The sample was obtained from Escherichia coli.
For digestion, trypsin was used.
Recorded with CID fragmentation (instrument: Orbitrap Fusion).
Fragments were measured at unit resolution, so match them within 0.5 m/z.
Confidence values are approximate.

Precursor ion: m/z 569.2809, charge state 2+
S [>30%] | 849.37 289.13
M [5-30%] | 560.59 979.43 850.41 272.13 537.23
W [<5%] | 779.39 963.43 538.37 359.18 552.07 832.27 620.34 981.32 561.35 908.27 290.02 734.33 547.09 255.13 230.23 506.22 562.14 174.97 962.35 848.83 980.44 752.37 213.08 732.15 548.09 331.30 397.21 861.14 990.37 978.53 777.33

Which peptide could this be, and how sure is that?
(tmt)-EFNNDNR
Match confidence: almost certain, 99%

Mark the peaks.
272.13 → y2-17
289.13 → y2
359.18 → b1
506.22 → b2
620.34 → b3
734.33 → b4
779.39 → y6
832.27 → b5-17
849.37 → b5
850.41 → b5 isotope
963.43 → b6

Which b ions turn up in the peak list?
b1, b2, b3, b4, b5 and b6.

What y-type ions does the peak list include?
y2 and y6.